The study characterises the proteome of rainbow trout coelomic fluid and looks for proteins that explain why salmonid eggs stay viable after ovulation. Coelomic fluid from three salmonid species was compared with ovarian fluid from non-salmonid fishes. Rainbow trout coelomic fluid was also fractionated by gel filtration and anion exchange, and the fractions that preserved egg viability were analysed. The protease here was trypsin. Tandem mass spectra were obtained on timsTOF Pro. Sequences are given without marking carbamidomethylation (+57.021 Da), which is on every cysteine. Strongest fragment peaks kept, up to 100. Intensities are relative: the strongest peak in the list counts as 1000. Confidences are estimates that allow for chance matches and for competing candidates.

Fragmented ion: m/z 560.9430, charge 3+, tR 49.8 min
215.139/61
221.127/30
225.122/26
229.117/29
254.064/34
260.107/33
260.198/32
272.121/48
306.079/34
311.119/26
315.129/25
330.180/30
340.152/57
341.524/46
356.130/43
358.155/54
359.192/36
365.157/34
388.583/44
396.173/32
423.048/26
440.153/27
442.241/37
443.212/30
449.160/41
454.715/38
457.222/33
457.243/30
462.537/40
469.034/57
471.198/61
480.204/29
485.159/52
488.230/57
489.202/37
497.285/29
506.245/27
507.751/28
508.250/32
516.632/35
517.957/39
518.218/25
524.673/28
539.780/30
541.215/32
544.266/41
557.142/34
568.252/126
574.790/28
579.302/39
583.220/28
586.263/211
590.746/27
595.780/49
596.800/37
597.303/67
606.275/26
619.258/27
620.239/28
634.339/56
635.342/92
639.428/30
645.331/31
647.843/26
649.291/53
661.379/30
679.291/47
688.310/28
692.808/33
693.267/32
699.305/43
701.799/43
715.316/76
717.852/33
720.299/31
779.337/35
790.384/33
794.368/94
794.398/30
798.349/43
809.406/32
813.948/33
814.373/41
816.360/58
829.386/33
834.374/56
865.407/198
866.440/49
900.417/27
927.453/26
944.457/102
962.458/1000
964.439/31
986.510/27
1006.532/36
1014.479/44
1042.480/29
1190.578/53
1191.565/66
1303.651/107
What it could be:
  TFEIDLPACKEETK | 99%
Mods: only the fixed ones
Chemical formula: C73H117N17O26S
Precursor error: -0.3 ppm
Explained intensity: 36%
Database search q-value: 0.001
What each peak is: y8 (962.458), internal PACKE (586.263), y7 (865.407), y11 (1303.651), y6 (794.368), y4-H2O (488.230), y5 (634.339), y10 (1190.578), y3-H2O (359.192), y13^2+ (790.384), internal PACK (457.222), a2 (221.127), y4 (506.245), b5 (606.275)